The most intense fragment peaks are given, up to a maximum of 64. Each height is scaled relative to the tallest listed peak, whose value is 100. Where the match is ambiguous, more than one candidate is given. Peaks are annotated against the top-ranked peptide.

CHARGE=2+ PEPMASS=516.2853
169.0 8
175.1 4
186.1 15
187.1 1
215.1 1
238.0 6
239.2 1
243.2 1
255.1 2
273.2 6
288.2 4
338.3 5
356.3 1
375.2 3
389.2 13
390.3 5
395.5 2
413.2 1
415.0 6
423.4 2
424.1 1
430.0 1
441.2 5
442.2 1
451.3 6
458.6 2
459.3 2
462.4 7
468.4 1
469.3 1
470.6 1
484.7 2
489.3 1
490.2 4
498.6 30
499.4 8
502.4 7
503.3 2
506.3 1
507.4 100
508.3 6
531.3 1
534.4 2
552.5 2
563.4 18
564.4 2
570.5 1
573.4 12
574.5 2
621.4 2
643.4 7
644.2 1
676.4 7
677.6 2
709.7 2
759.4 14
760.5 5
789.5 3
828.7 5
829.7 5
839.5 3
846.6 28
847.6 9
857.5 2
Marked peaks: 169.0: b2-NH3; 175.1: y1; 186.1: b2; 273.2: b3; 288.2: y2; 389.2: y3; 390.3: y3 iso1; 441.2: b4-H2O; 502.4: y4; 503.3: y4 iso1; 507.4: parent-H2O++; 573.4: y5; 574.5: y5 iso1; 643.4: b6; 644.2: b6 iso1; 759.4: y6; 760.5: y6 iso1; 839.5: b8-H2O; 846.6: y7; 847.6: y7 iso1
Top hit: GQSWALTLR, probability 0.99
Mods: none; Monoisotopic mass: 1030.5560 Da; Mass error: +0.1 ppm; Intensity explained: 61%; Backbone bonds with an ion: 7 of 8; Species: Trypanosoma brucei; Neutral mass: 1030.556 Da; Stretches of unproven order: G1-Q2

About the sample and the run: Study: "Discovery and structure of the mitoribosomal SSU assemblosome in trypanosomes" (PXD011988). Sample: Trypanosoma brucei brucei TREU927. Sample details: strain: TREU927; material: affinity-purified mitoribosomal small subunit assembly intermediate. Protease: trypsin. The measurements were made on LTQ Orbitrap Elite. Fragment tolerance: 0.5 m/z.